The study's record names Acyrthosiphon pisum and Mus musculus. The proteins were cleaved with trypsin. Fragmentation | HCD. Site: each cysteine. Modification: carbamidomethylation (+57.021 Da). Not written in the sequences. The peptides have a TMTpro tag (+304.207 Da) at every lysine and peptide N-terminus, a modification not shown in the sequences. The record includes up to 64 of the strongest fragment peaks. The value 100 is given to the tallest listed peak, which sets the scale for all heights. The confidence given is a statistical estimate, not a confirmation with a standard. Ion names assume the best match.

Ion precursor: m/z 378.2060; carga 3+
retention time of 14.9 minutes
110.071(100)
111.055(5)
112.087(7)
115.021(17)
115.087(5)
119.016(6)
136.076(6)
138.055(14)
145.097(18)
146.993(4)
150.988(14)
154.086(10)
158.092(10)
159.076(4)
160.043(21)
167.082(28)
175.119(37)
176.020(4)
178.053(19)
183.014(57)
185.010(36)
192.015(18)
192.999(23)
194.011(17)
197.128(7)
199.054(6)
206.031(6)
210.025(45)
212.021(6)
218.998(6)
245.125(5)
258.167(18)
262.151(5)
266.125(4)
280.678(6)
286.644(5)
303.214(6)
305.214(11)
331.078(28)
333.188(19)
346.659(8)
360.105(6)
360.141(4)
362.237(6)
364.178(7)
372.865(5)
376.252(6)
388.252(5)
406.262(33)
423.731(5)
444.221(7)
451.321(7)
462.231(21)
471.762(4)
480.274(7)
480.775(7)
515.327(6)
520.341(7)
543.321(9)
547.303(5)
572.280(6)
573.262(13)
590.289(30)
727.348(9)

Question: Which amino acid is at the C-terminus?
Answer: Arginine, symbol R.

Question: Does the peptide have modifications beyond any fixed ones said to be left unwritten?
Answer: None.

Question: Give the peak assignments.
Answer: 175.119: y1, 262.151: y2, 333.188: y3, 462.231: y4, 590.289: y5, 727.348: y6, 364.178: y6^2, 406.262: b1, 543.321: b2, 158.092: y1-NH3, 245.125: y2-NH3, 444.221: y4-H2O, 572.280: y5-H2O, 573.262: y5-NH3, 286.644: y5-H2O^2, 515.327: a2, 110.071: H immonium, 112.087: R-NH3 immonium, 305.214: intact tag

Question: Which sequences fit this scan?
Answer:
* THQEASR (confidence 0.99)

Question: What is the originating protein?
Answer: Synaptotagmin-like protein 5 (Sytl5, Q80T23, Mus musculus), residues 56 to 62.

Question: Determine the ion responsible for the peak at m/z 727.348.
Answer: Peak at m/z 727.348, assigned y6: the last 6 residues (HQEASR), charge 1+.

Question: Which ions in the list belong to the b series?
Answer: b1 and b2.

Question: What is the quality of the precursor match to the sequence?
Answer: A theoretical m/z of 378.2059 puts the error at +0.4 ppm.